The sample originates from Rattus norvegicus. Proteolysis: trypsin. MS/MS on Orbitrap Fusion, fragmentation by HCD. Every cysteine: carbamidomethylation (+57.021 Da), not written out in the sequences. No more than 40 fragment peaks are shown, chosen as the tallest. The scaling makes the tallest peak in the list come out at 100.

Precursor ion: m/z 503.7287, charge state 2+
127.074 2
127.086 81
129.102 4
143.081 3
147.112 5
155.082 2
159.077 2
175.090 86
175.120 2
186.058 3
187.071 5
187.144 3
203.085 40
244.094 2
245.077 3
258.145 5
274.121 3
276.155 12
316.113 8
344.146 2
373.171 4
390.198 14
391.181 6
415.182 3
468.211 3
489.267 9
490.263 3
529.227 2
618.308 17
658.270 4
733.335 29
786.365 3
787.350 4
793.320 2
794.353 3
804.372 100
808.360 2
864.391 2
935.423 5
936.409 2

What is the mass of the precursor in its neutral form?
(m/z − 1.00728) × 2 = 1005.443 Da.

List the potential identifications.
1) AMADEVNEK (almost certain)

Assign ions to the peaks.
804.372: y7, 175.090: a2, 203.085: b2, 733.335: y6, 618.308: y5, 390.198: y3, 276.155: y2, 489.267: y4, 316.113: internal ADE, 258.145: y2-H2O, 187.071: internal AD, 147.112: y1, 787.350: y7-NH3, 373.171: y3-NH3, 129.102: y1-H2O, 468.211: y8(2+), 786.365: y7-H2O, 415.182: internal ADEV, 274.121: b3, 245.077: internal DE, 344.146: internal DEV, 159.077: internal AD-CO, 244.094: internal NE

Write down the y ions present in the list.
y1, y2, y3, y4, y5, y6, y7 and y8.

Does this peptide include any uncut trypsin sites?
Count: 0.